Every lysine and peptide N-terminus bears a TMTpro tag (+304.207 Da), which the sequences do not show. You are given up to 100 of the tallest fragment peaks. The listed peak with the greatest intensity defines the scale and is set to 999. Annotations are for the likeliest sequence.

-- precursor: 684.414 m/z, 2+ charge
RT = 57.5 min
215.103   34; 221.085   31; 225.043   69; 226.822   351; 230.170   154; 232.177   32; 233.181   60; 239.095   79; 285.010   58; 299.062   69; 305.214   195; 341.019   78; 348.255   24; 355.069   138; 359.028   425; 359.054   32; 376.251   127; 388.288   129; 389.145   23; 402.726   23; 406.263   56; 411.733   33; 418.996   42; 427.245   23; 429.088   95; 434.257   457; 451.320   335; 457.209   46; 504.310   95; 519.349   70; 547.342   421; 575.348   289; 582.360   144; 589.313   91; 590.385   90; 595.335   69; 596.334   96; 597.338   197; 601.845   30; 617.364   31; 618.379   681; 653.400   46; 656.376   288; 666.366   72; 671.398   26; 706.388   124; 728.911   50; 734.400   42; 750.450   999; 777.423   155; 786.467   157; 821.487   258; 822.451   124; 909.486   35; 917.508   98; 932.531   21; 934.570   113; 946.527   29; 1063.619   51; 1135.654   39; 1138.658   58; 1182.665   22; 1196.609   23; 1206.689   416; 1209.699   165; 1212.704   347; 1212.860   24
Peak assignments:
305.214  tag ion
406.263  a_1
434.257  b_1
451.320  y_1
519.349  a_2
547.342  b_2
582.360  y_2
590.385  a_3
618.379  b_3
653.400  y_3
750.450  y_4
786.467  b_5
821.487  y_5
917.508  b_6
934.570  y_6
Candidate: ELAPAMK, probability 0.99
Mods: only the fixed ones | Formula: C49[13C]14H108N10[15N]4O16S | Protein match: Uncharacterized protein (Bd0885, Q6MPG9) | Protein's organism: Bdellovibrio bacteriovorus | Stretches of unproven order: none

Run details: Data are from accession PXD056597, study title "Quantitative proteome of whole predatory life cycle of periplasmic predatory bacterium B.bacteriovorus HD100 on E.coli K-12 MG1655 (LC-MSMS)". Derived from Bdellovibrio bacteriovorus HD100. Sample details: strain: HD100 and K-12 MG1655; material: cell pellet; genotype: wild type; medium: Ca/HEPES buffer. Enzymatic digestion was performed using trypsin. Mass spectrometer: Orbitrap Fusion Lumos.